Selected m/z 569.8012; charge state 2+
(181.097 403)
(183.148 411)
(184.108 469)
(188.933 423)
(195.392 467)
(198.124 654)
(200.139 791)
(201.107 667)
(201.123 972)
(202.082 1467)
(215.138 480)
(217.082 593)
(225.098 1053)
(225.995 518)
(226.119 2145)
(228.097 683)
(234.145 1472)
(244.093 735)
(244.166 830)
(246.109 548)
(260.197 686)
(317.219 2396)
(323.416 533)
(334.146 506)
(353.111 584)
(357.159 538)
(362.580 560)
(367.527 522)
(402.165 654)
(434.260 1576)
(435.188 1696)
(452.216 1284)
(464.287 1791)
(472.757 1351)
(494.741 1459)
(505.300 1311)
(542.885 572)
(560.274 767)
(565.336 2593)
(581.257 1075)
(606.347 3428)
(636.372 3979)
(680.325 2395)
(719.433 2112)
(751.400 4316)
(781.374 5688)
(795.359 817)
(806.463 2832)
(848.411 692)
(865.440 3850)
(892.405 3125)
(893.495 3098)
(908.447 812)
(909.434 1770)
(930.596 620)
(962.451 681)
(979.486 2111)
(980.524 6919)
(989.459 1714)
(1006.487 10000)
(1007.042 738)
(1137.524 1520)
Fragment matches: 234.15 -> y2, 434.26 -> y4, 505.30 -> y5, 606.35 -> y6, 719.43 -> y7, 806.46 -> y8, 893.50 -> y9, 980.52 -> y10, 246.11 -> b3, 228.10 -> b3-H2O, 402.17 -> b5-H2O
Best match: SASSSLTASLSK - 99%
Calculated monoisotopic mass: 1137.5877 Da | Precursor mass error: +0.1 ppm | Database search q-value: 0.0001 | Source protein: 1-phosphatidylinositol 3-phosphate 5-kinase FAB1 (FAB1, P34756) | Neutral mass: 1137.588 Da | Order not fixed by the main ion series: S1-A2, S9-L10, S11-K12

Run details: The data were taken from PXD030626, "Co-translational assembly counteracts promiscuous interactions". The specimen is from Saccharomyces cerevisiae. Sample conditions: material: affinity pull-down eluate. The protease used was trypsin. Acquisition instrument: Orbitrap Fusion Lumos. Fragment peaks have been charge-reduced to 1+ wherever their charge could be determined.